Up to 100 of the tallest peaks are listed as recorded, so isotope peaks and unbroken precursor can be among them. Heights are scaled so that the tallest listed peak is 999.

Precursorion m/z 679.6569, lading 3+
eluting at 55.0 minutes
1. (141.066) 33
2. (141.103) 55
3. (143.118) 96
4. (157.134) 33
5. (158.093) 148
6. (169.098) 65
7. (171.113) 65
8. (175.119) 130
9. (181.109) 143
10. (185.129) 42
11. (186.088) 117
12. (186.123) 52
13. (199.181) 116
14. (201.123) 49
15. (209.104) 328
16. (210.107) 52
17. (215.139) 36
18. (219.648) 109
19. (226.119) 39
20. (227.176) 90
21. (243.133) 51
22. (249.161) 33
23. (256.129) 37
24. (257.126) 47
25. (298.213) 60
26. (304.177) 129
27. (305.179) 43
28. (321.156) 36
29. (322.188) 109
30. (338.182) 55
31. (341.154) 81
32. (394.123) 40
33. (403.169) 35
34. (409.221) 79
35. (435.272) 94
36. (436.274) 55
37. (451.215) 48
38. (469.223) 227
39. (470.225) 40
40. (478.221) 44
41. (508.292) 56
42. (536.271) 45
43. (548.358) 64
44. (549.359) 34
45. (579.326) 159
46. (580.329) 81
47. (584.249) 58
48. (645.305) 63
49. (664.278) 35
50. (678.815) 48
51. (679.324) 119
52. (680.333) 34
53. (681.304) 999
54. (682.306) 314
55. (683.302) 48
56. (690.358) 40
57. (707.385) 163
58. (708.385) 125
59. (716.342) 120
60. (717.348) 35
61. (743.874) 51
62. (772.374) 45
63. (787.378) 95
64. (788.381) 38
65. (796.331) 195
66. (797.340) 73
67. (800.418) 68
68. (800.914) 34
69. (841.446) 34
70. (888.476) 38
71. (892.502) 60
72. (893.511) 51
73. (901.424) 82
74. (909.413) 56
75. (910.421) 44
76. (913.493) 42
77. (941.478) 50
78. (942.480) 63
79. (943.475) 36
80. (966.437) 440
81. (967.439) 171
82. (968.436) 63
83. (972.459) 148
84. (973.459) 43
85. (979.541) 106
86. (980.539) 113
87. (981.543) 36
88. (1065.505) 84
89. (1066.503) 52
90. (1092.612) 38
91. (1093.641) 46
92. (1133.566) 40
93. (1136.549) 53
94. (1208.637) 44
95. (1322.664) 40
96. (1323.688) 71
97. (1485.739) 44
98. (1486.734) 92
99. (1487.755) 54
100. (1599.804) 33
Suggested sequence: NAAGK(+57.02)C(+57.02)LEAVGLDPDMYR
Probability: 0.70
Next best: none of these - 0.30
Fragment matches: y5 = 681.304, y8 = 966.437, y5 iso1 = 682.306, y3 = 469.223, y6 = 796.331, y8 iso1 = 967.439, a2 = 158.093, b9 = 972.459, y1 = 175.119, b2 = 186.088, int AV-CO = 143.118, y9 = 1065.505, b8 = 901.424, y5 2+ = 341.154, y6 iso1 = 797.340, int AV = 171.113, y8 iso2 = 968.436, y4 = 584.249, y7 = 909.413, y2 = 338.182, y10 = 1136.549, y9 iso1 = 1066.503, int LE = 243.133, b8 2+ = 451.215, b3 = 257.126, b10 2+ = 536.271, b7 = 772.374, b9-NH3 2+ = 478.221, y7 iso1 = 910.421, b9 iso1 = 973.459, y3 iso1 = 470.225, y2-NH3 = 321.156, int LE-CO = 215.139, y5-NH3 = 664.278

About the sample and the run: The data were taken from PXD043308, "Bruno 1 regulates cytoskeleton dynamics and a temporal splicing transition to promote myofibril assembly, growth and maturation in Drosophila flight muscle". Sample: Drosophila melanogaster. Experimental condition: material: flight muscle. enzyme=trypsin. Mass spectrometer: Q Exactive HF. Fragmentation method: HCD.